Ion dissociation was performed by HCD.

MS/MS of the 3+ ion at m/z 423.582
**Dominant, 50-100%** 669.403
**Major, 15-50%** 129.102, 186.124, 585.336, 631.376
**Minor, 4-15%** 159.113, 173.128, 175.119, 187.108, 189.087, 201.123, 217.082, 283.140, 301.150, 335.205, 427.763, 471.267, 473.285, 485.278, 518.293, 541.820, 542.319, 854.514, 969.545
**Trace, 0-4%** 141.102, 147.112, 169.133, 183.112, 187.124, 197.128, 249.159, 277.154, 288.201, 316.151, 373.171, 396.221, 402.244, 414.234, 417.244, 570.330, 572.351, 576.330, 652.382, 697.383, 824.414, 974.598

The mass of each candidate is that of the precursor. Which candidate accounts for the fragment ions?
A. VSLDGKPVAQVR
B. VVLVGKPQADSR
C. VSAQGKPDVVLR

Chosen: A (VSLDGKPVAQVR). Totals of matched b and y ions: 14 for A, 2 for B and 5 for C.

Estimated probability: 99%
Explained peaks:
- a2, 159.113
- int PV-CO, 169.133
- int SL-CO, 173.128
- y1, 175.119
- int SL-H2O, 183.112
- int GK, 186.124
- b2, 187.108
- int PV, 197.128
- int SL, 201.123
- int DGK, 301.150
- int SLD, 316.151
- y6++, 335.205
- int SLDG, 373.171
- int PVAQ, 396.221
- y3, 402.244
- int LDGK, 414.234
- y8++, 427.763
- y4, 473.285
- y9++, 485.278
- y10++, 541.820
- y10++ 13C, 542.319
- y5, 572.351
- y11-H2O++, 576.330
- y11++, 585.336
- y6-NH3, 652.382
- y6, 669.403
- b7, 697.383
- y8, 854.514
- y9, 969.545